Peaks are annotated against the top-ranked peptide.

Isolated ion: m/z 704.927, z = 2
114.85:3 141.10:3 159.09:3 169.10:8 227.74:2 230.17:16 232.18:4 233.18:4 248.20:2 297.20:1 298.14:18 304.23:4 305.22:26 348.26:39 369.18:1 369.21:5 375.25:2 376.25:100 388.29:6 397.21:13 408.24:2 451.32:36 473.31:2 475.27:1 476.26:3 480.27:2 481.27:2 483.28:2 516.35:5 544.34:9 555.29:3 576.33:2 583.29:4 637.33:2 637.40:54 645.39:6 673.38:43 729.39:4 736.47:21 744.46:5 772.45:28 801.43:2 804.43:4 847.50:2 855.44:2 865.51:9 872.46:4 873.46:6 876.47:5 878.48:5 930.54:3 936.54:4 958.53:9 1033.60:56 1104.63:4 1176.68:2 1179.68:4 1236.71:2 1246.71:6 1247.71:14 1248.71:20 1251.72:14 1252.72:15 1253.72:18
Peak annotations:
451.32  y(1) +K[+304.2071]
637.40  y(2) +W
736.47  y(3) +V
865.51  y(4) +E
936.54  y(5) +A
1033.60  y(6) +P
376.25  b(1) +[+304.2071]-A
473.31  b(2) +P
544.34  b(3) +A
673.38  b(4) +E
772.45  b(5) +V
958.53  b(6) +W
847.50  y(4)-H2O
348.26  a(1)
516.35  a(3)
645.39  a(4)
744.46  a(5)
930.54  a(6)
141.10  PA-CO internal
169.10  PA internal
298.14  PAE internal
397.21  PAEV internal
583.29  PAEVW internal
159.09  immonium W
305.22  whole tag
Sequence: [+304.2071]-APAEVWK[+304.2071] (99%)
Mods: a TMTpro tag on the N-terminus and a TMTpro tag on K7
Monoisotopic mass: 1407.8371 Da
Bonds covered: 6 of 6
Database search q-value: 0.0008
Observed mass: 1407.839 Da
Order not shown by the fragments: none

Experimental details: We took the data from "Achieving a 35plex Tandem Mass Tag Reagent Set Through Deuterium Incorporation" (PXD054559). Origin (species): Homo sapiens. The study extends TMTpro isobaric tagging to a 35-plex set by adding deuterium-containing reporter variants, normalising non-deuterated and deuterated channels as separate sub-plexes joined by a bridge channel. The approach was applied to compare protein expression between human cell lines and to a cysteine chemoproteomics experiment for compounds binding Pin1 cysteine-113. Experimental condition: material: cells. Enzymatic digestion was performed using trypsin. The fragmentation method was HCD.